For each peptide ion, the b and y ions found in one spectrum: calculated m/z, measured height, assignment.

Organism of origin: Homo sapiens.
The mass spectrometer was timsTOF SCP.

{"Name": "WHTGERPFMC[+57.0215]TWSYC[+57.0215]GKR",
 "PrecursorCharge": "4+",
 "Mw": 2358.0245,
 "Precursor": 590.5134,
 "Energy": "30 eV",
 "data": [[1142.520, 120, "b9"], [1057.488, 126, "y8"], [956.441, 229, "y7"], [939.416, 488, "y14++"], [864.411, 217, "b7"], [796.844, 536, "y12++"], [795.342, 355, "b12++"], [770.361, 668, "y6"], [702.303, 367, "b11++"], [683.329, 1000, "y5"], [651.779, 325, "b10++"], [609.263, 187, "y9++"], [571.764, 548, "b9++"], [520.266, 645, "y4"], [478.724, 500, "y7++"], [432.709, 530, "b7++"], [425.193, 277, "b3"], [385.684, 645, "y6++"], [384.183, 295, "b6++"], [360.235, 596, "y3"], [342.168, 434, "y5++"], [324.146, 657, "b2"], [260.637, 482, "y4++"]]}

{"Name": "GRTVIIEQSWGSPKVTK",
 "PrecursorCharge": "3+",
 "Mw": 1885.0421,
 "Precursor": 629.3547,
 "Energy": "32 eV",
 "data": [[989.541, 402, "y9"], [984.547, 317, "b9"], [902.509, 671, "y8"], [897.515, 634, "b8"], [870.476, 512, "b16++"], [769.457, 622, "b7"], [716.430, 476, "y7"], [640.414, 134, "b6"], [585.817, 1000, "b10++"], [572.377, 988, "y5"], [527.330, 268, "b5"], [451.758, 805, "y8++"], [385.232, 695, "b7++"], [358.719, 695, "y7++"], [315.178, 634, "b3"]]}

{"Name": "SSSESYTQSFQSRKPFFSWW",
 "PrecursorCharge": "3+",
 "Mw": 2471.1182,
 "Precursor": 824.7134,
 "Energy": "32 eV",
 "data": [[997.981, 506, "y15++"], [916.449, 948, "y14++"], [801.896, 766, "y12++"], [772.345, 325, "y5"], [577.301, 844, "y8++"], [478.178, 948, "b5"], [391.176, 1000, "y2"], [391.146, 117, "b4"]]}

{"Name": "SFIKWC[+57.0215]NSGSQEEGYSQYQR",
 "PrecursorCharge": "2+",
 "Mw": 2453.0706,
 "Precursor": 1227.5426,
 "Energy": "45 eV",
 "data": [[1159.501, 795, "y9"], [1030.459, 578, "y8"], [1023.472, 374, "b8"], [936.440, 626, "b7"], [901.416, 398, "y7"], [822.397, 374, "b6"], [681.331, 603, "y5"], [662.366, 843, "b5"], [594.299, 542, "y4"], [476.287, 554, "b4"], [466.241, 398, "y3"], [348.192, 446, "b3"], [303.178, 1000, "y2"], [235.108, 554, "b2"]]}

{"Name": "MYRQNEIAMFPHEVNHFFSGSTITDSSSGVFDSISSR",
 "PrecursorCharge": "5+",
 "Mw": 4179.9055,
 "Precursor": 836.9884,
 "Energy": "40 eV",
 "data": [[1284.586, 66, "b10"], [1141.548, 120, "y11"], [1072.993, 289, "b17++"], [1054.516, 163, "y10"], [967.484, 289, "y9"], [930.930, 398, "b15++"], [910.463, 325, "y8"], [873.908, 367, "b14++"], [822.356, 205, "b6"], [811.394, 1000, "y7"], [759.853, 265, "b12++"], [691.323, 476, "b11++"], [672.307, 464, "y13++"], [664.326, 548, "y6"], [642.797, 187, "b10++"], [571.278, 54, "y11++"], [569.263, 271, "b9++"], [549.299, 367, "y5"], [503.742, 590, "b8++"], [462.267, 277, "y4"], [451.212, 650, "b3"], [411.682, 482, "b6++"], [406.201, 729, "y7++"], [349.183, 446, "y3"], [275.153, 349, "y5++"]]}

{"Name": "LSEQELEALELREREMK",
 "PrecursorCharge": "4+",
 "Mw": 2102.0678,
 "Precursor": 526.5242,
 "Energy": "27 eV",
 "data": [[758.911, 1000, "y12++"], [702.369, 863, "y11++"], [692.340, 421, "y5"], [637.848, 674, "y10++"], [587.267, 537, "b5"], [545.787, 684, "y8++"], [458.225, 589, "b4"], [330.166, 621, "b3"]]}

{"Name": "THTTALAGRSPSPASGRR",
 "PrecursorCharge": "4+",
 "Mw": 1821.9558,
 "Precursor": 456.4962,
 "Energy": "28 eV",
 "data": [[656.366, 1000, "y13++"], [643.363, 571, "y6"], [599.824, 740, "y12++"], [590.807, 792, "b12++"], [564.305, 961, "y11++"], [546.311, 390, "y5"], [512.246, 442, "b5"], [475.274, 844, "y4"], [441.209, 805, "b4"], [414.228, 792, "y8++"], [388.242, 130, "y3"], [221.108, 909, "b4++"]]}